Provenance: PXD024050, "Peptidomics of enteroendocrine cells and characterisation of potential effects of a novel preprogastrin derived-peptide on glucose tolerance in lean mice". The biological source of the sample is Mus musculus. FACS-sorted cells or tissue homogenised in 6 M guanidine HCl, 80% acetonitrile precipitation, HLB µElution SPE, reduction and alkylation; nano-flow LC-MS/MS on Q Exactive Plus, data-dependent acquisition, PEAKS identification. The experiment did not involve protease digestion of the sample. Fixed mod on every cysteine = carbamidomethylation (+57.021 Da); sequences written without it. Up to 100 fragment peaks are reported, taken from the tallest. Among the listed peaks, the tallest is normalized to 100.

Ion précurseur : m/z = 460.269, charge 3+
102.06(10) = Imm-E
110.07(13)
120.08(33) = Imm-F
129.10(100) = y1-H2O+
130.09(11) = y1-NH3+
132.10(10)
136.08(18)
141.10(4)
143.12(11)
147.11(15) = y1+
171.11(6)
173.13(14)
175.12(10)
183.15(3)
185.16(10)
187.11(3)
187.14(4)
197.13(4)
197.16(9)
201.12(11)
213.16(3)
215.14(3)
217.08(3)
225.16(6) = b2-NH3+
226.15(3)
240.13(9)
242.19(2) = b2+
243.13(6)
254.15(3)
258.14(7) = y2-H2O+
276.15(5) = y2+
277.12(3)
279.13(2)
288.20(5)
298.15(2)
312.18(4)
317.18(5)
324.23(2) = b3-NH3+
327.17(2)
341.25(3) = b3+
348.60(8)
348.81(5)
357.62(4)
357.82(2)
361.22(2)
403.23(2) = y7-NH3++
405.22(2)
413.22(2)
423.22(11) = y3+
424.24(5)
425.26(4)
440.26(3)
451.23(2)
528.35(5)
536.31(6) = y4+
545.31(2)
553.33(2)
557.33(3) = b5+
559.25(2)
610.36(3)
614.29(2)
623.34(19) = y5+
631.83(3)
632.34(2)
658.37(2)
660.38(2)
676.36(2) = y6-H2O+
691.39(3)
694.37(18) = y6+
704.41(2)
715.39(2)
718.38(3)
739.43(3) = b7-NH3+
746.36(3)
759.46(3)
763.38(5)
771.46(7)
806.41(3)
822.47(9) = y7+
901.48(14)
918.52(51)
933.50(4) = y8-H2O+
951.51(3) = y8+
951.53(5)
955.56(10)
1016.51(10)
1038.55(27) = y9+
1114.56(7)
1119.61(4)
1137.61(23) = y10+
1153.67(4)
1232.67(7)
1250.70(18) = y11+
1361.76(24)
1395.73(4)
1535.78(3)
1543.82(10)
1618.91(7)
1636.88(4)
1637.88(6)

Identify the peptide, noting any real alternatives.
KLVSEKASIFEK, probability 0.99

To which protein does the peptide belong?
Ladinin-1 (Lad1, P57016), residues 276 to 287.

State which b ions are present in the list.
b2, b3 and b5.

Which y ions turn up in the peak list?
y1, y2, y3, y4, y5, y6, y7, y8, y9, y10 and y11.